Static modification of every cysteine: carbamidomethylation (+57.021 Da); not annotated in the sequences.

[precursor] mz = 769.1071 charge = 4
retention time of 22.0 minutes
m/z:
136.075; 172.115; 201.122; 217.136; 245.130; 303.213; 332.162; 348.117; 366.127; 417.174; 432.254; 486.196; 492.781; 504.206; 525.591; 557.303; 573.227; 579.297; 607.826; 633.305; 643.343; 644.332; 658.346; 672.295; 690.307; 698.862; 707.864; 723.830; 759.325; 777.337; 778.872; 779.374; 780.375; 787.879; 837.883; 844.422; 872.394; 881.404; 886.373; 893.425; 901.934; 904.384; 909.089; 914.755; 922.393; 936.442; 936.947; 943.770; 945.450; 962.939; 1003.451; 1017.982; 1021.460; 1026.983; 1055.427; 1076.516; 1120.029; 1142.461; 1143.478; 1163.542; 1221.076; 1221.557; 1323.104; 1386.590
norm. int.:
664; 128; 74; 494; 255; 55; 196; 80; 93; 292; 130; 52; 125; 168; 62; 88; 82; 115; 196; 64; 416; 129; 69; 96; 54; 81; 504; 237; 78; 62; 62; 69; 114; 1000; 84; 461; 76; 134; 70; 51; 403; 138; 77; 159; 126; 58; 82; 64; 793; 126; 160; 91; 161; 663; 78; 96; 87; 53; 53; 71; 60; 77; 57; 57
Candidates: {"MLSPGFDSSVYSDLCEATEAVRPEERK": "99%"}
Modified residues: only the fixed ones; Calculated monoisotopic mass: 3072.4169 Da; Precursor error: -5.7 ppm; Protein: ADAMTS-like protein 2 (Adamtsl2, Q7TSK7)
Peaks accounted for: 136.075 immonium Y; 201.122 internal LS; 217.136 a2; 245.130 b2; 303.213 y2; 332.162 b3; 348.117 internal YSD-H2O; 366.127 internal YSD; 417.174 internal PGFD; 432.254 y3; 492.781 y8++; 504.206 internal PGFDS; 525.591 y13+++; 557.303 y9++; 607.826 y10++; 633.305 b6; 643.343 y11++; 658.346 y5; 698.862 y12-H2O++; 707.864 y12++; 778.872 y13-H2O++; 779.374 y13-NH3++; 787.879 y13++; 844.422 y14++; 893.425 y15-NH3++; 901.934 y15++; 904.384 b9-H2O; 914.755 y24+++; 922.393 b9; 936.442 y16-H2O++; 936.947 y16-H2O++ 13C; 943.770 y25+++; 945.450 y16++; 1003.451 b10-H2O; 1017.982 y17-H2O++; 1021.460 b10; 1026.983 y17++; 1076.516 y18++; 1120.029 y19++; 1163.542 y20++; 1323.104 y23++; 1386.590 b13

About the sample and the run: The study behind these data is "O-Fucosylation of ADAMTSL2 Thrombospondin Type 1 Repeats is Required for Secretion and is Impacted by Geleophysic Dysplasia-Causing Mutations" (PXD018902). The sample comes from Mus musculus. The study maps glycan modifications on the thrombospondin type 1 repeats of ADAMTSL2, including O-fucosylation, glucose-fucose elongation, C-mannosylation and N-glycosylation. Recombinant mouse ADAMTSL2 (wild type or the geleophysic dysplasia mutant S641L) was expressed in HEK293T cells, purified and digested with trypsin or chymotrypsin for glycopeptide mass spectrometry. Proteolytic enzyme: trypsin. Fragment spectra were generated by HCD and measured on Q Exactive.